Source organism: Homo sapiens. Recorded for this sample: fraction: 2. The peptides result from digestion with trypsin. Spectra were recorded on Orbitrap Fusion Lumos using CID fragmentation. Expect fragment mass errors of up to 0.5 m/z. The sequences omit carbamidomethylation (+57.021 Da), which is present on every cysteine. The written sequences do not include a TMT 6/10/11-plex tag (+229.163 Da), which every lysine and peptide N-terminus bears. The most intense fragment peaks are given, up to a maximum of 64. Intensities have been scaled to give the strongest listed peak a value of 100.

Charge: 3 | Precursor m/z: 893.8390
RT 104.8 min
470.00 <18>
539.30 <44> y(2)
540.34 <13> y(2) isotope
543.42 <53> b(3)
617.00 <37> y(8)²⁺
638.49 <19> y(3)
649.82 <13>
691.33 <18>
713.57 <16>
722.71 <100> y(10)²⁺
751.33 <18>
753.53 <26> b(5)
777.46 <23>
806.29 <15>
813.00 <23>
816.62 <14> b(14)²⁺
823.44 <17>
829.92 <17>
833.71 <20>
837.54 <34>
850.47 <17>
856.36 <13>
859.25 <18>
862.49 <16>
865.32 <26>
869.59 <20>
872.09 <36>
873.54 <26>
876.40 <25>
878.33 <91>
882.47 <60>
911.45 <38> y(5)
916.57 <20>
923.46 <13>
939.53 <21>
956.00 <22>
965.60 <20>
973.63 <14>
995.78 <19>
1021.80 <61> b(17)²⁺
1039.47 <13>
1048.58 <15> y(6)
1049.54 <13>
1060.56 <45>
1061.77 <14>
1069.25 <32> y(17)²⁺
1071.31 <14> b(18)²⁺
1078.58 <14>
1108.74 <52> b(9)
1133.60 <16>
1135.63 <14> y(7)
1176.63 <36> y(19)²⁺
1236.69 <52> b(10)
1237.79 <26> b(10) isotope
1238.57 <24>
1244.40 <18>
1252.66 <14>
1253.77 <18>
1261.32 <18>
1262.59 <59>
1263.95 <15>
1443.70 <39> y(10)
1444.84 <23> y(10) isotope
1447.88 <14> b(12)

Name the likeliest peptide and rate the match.
VTLPLQGGIQPNPSHCLVYK (confidence 0.99)

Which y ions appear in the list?
y2, y3, y5, y6, y7, y8, y10, y17 and y19.

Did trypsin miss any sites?
There are none.